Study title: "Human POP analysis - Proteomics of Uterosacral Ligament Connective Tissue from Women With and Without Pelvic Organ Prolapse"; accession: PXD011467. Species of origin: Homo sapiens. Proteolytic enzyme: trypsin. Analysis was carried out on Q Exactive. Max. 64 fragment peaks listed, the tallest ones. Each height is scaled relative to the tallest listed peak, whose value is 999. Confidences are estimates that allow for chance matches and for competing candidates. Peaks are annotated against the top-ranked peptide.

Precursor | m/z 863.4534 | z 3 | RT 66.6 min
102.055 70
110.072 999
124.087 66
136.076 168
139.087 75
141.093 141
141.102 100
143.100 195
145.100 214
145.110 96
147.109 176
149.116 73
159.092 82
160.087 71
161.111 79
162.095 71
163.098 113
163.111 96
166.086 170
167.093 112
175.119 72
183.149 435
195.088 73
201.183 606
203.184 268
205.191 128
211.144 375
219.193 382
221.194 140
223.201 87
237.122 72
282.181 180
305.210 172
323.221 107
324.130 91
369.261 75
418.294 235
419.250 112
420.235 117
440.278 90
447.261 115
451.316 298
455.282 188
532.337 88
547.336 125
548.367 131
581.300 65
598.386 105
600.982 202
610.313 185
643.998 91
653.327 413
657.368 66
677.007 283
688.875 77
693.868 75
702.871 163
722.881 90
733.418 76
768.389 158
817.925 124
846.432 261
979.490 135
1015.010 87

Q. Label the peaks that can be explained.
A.
166.086 y1+
237.122 y2+
447.261 y4+
369.261 b1++
455.282 b3++
702.871 b7++
768.389 b8++
817.925 b9++
846.432 b10++
979.490 b12++
1015.010 b13++
693.868 b7-H2O++
282.181 int(ALP)
324.130 int(GHE)
102.055 immonium E
110.072 immonium H
305.210 whole tag

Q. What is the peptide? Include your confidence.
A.
1) [iTRAQ8plex]-K[iTRAQ8plex]GDTFSC[Carbamidomethyl]MVGHEALPLAF, secure, 99%

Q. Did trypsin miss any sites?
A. 1, namely after K1.